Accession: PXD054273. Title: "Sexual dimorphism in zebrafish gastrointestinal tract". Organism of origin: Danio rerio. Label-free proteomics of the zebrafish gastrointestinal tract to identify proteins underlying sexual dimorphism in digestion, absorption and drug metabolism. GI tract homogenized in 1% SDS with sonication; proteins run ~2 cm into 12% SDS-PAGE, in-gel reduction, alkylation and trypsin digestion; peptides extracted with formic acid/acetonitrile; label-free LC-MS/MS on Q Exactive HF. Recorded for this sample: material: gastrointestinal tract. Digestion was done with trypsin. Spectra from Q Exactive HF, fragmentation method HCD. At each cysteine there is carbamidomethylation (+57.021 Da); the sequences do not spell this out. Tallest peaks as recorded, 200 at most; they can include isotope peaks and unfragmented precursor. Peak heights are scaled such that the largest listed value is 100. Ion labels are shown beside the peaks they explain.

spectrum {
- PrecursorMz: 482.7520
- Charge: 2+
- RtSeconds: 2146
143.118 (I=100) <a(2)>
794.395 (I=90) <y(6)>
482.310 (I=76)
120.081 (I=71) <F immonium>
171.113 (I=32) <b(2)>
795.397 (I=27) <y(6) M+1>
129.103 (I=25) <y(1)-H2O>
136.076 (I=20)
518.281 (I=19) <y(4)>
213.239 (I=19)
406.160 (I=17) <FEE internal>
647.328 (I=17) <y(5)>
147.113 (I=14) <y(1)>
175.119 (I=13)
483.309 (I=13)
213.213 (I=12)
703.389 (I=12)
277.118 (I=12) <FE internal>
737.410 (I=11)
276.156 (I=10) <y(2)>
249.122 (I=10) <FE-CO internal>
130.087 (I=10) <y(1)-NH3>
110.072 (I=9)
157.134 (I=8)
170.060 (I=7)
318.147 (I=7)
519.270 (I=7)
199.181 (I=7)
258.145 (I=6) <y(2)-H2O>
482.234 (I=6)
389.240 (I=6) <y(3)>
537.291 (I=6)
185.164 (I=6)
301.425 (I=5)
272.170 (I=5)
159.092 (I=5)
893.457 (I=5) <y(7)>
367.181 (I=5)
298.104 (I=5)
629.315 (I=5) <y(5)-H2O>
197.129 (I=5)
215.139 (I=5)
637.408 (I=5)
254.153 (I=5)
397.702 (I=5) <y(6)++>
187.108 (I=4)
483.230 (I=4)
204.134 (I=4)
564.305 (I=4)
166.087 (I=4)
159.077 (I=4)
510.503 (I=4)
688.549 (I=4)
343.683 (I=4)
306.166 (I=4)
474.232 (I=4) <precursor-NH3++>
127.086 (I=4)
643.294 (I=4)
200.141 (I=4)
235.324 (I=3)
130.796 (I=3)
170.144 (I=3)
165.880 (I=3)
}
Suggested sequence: AVFEELEK
Confidence: confident
Not ruled out: n/a
Precursor mass error: -1.9 ppm | Intensity explained: 58% | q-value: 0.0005 | Source protein: Kynureninase (kynu, A0A0R4IQY2) | Taxon: Danio rerio | Precursor neutral mass: 963.489 Da | Stretches of unproven order: none